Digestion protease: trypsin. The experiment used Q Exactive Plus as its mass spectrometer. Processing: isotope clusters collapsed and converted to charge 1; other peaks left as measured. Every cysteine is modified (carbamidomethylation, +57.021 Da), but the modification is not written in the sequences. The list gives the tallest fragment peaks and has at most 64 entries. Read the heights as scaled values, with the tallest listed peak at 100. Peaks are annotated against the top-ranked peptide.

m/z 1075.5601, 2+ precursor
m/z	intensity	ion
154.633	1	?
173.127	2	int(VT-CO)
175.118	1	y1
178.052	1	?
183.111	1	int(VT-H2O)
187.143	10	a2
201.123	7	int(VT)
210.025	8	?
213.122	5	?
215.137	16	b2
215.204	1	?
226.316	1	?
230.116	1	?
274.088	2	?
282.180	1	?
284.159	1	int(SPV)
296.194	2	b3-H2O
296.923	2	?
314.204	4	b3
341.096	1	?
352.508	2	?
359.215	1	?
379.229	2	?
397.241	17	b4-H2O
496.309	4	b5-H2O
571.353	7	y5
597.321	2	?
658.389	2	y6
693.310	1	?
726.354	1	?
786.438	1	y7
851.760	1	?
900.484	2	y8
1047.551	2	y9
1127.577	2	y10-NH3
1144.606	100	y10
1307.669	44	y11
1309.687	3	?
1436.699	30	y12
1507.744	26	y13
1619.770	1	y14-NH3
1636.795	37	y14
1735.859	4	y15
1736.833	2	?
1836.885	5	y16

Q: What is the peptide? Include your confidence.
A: TLVTVEAEYPFNQSPVVTR
Assignment confidence: almost certain